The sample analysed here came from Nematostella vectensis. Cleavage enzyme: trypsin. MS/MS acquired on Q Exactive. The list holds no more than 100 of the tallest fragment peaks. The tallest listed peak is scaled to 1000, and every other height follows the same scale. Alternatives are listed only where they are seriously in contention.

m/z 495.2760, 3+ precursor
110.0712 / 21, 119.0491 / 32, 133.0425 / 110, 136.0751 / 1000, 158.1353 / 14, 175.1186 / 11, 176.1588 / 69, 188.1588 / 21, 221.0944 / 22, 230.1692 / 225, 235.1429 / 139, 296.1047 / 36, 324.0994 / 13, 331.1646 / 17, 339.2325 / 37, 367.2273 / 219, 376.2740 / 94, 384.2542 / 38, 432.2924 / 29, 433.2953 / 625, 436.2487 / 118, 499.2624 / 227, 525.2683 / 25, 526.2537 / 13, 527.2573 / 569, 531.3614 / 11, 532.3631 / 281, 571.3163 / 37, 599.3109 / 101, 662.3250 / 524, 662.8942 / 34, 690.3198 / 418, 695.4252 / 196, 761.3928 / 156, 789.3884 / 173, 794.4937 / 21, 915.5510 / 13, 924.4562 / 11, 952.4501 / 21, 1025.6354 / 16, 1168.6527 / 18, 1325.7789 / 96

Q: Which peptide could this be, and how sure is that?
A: [TMT6plex]-HC[Carbamidomethyl]YVYVGK[TMT6plex] (prob. 0.99)

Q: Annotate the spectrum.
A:
immonium H 110.0712
immonium C(cam) 133.0425
immonium Y 136.0751
whole tag 230.1692
int(C[Carbamidomethyl]Y-CO) 296.1047
int(C[Carbamidomethyl]Y) 324.0994
a1 339.2325
b1 367.2273
y1 376.2740
y2 433.2953
a2 499.2624
int(YVYV) 525.2683
b2 527.2573
y3 532.3631
a3 662.3250
b3 690.3198
y4 695.4252
a4 761.3928
b4 789.3884
y5 794.4937
a5 924.4562
b5 952.4501

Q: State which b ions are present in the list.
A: b1, b2, b3, b4 and b5.

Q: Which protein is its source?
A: Gelsolin-like domain-containing protein (NEMVEDRAFT_v1g243391, A7S7K4), residues 315 to 322.

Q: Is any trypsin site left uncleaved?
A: Missed sites: 0.